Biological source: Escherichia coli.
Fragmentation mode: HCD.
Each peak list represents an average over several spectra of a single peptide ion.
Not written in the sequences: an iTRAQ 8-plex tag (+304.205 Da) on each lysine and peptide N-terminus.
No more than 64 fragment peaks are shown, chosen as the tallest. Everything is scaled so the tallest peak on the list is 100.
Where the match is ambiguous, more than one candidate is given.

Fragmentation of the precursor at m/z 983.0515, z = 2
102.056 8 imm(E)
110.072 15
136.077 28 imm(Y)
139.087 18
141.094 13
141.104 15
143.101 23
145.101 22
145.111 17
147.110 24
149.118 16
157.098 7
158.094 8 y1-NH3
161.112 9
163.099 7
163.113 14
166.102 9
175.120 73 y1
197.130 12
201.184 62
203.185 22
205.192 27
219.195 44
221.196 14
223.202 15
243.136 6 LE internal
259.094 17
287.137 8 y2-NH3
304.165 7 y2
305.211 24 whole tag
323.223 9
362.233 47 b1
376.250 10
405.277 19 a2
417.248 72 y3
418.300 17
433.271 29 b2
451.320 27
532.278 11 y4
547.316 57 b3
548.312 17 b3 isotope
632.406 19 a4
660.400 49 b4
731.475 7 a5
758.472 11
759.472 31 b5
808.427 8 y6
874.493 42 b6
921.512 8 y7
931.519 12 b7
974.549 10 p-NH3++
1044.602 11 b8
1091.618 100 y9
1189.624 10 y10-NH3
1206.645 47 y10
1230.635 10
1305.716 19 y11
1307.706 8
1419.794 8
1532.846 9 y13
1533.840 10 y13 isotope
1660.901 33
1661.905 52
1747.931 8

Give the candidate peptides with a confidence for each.
  GANLVN(+0.98)GLLYIDLER | firm

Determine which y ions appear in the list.
y1, y2, y3, y4, y6, y7, y9, y10, y11 and y13.

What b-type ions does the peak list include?
b1, b2, b3, b4, b5, b6, b7 and b8.

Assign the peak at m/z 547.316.
Assignment for m/z 547.316: b3, i.e. the first 3 residues (GAN), charge 1+.